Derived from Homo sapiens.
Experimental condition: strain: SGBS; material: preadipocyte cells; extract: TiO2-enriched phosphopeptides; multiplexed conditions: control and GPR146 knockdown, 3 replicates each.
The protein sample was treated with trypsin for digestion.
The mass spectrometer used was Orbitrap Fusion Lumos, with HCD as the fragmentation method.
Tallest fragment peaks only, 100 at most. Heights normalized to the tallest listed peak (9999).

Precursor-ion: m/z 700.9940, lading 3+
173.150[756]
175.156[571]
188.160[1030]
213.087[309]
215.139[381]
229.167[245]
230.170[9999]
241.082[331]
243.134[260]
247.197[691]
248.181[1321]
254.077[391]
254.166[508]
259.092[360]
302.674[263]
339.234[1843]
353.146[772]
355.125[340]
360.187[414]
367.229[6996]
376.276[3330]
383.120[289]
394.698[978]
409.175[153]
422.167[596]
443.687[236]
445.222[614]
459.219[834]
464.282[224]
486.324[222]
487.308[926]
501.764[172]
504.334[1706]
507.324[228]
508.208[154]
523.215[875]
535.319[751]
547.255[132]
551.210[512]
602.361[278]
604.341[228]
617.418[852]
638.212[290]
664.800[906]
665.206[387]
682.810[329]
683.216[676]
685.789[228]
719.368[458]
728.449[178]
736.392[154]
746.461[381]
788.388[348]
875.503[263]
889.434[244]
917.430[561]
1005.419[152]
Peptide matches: {"[+229.1629]-HPAS[+79.9663]DS[+79.9663]EIEELQK[+229.1629]": 0.99}
Mods: a TMT 6/10/11-plex tag on the N-terminus, phosphorylation on S4, phosphorylation on S6 and a TMT 6/10/11-plex tag on K13 | Molecular formula: C78[13C]8H141N19[15N]2O35P2 | Theoretical neutral mass: 2099.9583 Da | Mass error: +0.9 ppm | Matched intensity: 65% | Cleavages seen: 9 of 12 | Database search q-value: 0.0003 | Taxon: Homo sapiens | Order not shown by the fragments: S4-D5, S6-I8
Fragment annotation:
- y1 +K[+229.1629], 376.276
- y2 +Q, 504.334
- y3 +L, 617.418
- y4 +E, 746.461
- y5 +E, 875.503
- b1 +[+229.1629]-H, 367.229
- b2 +P, 464.282
- b3 +A, 535.319
- b5++ +S[+79.9663]D, 409.175
- y2-H2O, 486.324
- y2-NH3, 487.308
- y4-H2O, 728.449
- b4-H3PO4, 604.341
- b4-H3PO4++, 302.674
- b5-H3PO4, 719.368
- b5-H3PO4++, 360.187
- b6-H3PO4++, 443.687
- b7-H3PO4++, 508.208
- a1, 339.234
- a3, 507.324
- EI-CO internal, 215.139
- EE-H2O internal, 241.082
- EI internal, 243.134
- EE internal, 259.092
- whole tag, 230.170